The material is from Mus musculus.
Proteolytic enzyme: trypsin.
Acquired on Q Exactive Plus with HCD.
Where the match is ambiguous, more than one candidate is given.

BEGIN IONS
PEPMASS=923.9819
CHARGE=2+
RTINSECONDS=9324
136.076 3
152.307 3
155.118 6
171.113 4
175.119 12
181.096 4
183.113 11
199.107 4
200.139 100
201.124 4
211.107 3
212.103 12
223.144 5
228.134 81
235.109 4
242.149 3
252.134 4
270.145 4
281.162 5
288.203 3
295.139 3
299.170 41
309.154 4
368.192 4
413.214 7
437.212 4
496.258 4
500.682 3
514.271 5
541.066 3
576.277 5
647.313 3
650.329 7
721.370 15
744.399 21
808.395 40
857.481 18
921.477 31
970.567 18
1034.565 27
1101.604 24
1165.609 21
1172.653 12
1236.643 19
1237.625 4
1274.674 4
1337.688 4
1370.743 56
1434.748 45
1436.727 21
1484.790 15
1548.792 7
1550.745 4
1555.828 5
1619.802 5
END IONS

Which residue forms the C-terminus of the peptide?
The residue is arginine (R).

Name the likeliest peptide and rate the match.
NIANPTAMLLSATNM[+15.9949]LR 99%

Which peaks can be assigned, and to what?
y1 = 175.119 | y2 = 288.203 | y5 = 650.329 | y6 = 721.370 | y7 = 808.395 | y8 = 921.477 | y9 = 1034.565 | y10 = 1165.609 | y11 = 1236.643 | y12 = 1337.688 | y13 = 1434.748 | y14 = 1548.792 | b2 = 228.134 | b3 = 299.170 | b4 = 413.214 | y7-CH4SO = 744.399 | y8-CH4SO = 857.481 | y9-CH4SO = 970.567 | y10-CH4SO = 1101.604 | y13-CH4SO = 1370.743 | y14-CH4SO = 1484.790 | y15-CH4SO = 1555.828 | b2-NH3 = 211.107 | b3-H2O = 281.162 | a2 = 200.139 | PT-CO internal = 171.113 | PT-H2O internal = 181.096 | LS-H2O internal = 183.113 | PT internal = 199.107 | LS internal = 201.124 | NP internal = 212.103 | PTA-H2O internal = 252.134 | PTA internal = 270.145 | PTAML internal = 514.271

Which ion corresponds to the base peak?
At m/z 200.139 the ion is a2, which denotes the first 2 residues (NI), charge 1+, minus CO.